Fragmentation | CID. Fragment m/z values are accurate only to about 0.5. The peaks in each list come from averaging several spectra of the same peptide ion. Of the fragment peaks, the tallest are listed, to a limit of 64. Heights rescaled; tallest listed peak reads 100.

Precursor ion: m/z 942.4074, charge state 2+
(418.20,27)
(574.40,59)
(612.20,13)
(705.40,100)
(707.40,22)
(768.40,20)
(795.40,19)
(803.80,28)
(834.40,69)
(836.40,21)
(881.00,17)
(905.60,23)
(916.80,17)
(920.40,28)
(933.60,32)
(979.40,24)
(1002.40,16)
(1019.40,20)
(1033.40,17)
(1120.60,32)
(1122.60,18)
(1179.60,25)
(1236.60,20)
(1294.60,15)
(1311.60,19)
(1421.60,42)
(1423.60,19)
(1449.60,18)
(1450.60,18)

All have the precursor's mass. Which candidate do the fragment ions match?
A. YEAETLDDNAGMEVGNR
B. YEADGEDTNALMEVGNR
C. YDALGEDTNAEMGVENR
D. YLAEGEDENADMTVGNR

Result: C, YDALGEDTNAEMGVENR.

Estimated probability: 99%
Interpreted peaks: 418.20 (y3 +ENR); 574.40 (y5 +GV); 705.40 (y6 +M); 834.40 (y7 +E); 905.60 (y8 +A); 1019.40 (y9 +N); 1120.60 (y10 +T); 1421.60 (y13 +GED); 979.40 (b9); 1179.60 (b11 +AE); 1002.40 (y9-NH3); 1033.40 (b10-NH3); 1449.60 (b14-NH3); 933.60 (precursor-H2O²⁺); 1450.60 (b14-NH3 iso1)